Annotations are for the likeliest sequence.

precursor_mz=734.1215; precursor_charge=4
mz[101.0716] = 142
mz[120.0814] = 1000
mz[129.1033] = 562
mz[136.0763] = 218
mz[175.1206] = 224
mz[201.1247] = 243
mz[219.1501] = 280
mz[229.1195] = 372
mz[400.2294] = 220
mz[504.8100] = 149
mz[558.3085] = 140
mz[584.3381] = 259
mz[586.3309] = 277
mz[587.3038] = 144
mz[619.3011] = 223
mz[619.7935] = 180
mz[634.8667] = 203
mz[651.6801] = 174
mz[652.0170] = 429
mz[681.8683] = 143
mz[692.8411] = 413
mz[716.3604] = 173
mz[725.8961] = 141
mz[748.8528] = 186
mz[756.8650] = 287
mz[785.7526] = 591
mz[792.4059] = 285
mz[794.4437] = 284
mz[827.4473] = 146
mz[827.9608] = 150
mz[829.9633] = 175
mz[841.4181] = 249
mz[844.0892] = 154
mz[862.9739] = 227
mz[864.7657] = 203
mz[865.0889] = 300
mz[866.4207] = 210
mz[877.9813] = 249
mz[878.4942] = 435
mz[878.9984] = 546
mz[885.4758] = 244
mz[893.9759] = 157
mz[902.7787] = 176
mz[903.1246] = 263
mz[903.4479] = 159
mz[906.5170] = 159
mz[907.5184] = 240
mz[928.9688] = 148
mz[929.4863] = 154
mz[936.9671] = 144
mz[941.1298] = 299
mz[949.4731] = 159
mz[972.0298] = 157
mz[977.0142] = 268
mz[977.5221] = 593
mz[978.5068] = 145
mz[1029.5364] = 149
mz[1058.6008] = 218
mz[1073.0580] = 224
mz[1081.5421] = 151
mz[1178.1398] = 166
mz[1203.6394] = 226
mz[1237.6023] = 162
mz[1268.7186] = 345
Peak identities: imm F at 120.0814, y12++ at 692.8411, b2 at 229.1195, y13++ at 756.8650, a2 at 201.1247, b11 at 1203.6394, y1 at 175.1206, y11++ at 619.3011, imm Y at 136.0763, y23+++ at 864.7657, y11 at 1237.6023, y9-CH4SO at 1029.5364, y8 at 978.5068, y11-CH4SO++ at 587.3038, y17++ at 936.9671, imm Q at 101.0716, y5-CH4SO at 558.3085
Proposed sequence: LDLASYRELAAFAQFGSDLDKM[+15.9949]TQAR
Confidence: 90%
PTMs: oxidation on M22
Molecular formula: C128H201N35O42S
Explained intensity: 28%
Bond coverage: 9 of 25
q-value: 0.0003
Measured neutral mass: 2932.457 Da
Order not fixed by the main ion series: L1-D2, A4-L9, F12-A13, G16-D18, L19-A25

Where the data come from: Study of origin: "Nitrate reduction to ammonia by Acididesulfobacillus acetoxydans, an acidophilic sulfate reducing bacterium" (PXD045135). The biological source of the sample is Acididesulfobacillus acetoxydans. Experimental condition: strain: DSM 29876; material: cells; medium: anoxic basal medium with glycerol and yeast extract; time: mid-exponential phase; treatment: nitrate as electron acceptor (20 mM nitrate). Proteins were subjected to digestion with trypsin. Recorded with HCD fragmentation (instrument: Orbitrap Exploris 480).